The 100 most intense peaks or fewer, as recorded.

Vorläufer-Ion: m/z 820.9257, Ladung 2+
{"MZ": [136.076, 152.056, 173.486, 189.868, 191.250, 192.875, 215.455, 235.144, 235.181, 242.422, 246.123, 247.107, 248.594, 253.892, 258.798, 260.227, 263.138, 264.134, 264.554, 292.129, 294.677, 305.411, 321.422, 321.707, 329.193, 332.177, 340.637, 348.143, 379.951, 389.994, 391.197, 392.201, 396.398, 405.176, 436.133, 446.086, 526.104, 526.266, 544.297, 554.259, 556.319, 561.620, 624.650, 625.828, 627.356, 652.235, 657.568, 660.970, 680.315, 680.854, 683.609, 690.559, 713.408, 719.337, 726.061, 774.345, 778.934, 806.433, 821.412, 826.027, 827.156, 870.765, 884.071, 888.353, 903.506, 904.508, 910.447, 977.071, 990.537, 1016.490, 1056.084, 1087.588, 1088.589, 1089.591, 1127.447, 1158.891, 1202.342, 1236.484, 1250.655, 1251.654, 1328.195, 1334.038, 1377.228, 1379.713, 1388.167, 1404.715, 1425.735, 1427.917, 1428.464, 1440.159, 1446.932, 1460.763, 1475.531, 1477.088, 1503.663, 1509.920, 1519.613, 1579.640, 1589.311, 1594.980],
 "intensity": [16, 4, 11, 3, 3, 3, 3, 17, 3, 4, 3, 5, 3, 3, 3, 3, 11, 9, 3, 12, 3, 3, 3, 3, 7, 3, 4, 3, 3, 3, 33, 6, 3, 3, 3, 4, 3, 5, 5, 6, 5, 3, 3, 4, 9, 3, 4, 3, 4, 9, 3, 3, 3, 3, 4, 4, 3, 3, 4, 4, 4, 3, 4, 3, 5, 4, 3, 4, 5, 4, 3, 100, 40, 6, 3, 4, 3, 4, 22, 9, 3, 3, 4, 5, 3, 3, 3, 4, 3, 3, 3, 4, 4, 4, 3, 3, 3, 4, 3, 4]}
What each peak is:
imm(Y) 136.076
a2 235.144
b2 263.138
internal-YQ-CO 264.134
internal-YQ 292.129
y3 329.193
b3 391.197
b3 isotope 392.201
a4 526.266
y10 2+ 544.297
b4 554.259
y5 556.319
y11 2+ 625.828
y6 627.356
y12-H2O 2+ 680.854
y8 903.506
y8 isotope 904.508
y9 990.537
y10 1087.588
y10 isotope 1088.589
y10 2nd isotope 1089.591
y11 1250.655
y11 isotope 1251.654
Putative IDs:
* VYQYPSYLANLGPR (confidence 99%)
Modified residues: none; Formula: C77H113N19O21; Mass error: +0.6 ppm; Explained intensity: 56%

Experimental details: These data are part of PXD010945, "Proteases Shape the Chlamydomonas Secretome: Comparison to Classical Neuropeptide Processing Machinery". Organism: Chlamydomonas reinhardtii. Soluble mating secretome separated by SDS-PAGE, gel slices in-gel digested with trypsin; nanoUPLC C18 reversed-phase, 3-35% acetonitrile gradient, Orbitrap Fusion DDA; Mascot search. The sample: material: soluble secretome of mating gametes; extract: SDS-PAGE gel slice, tryptic digest. The peptides result from digestion with trypsin. Instrument | Orbitrap Fusion.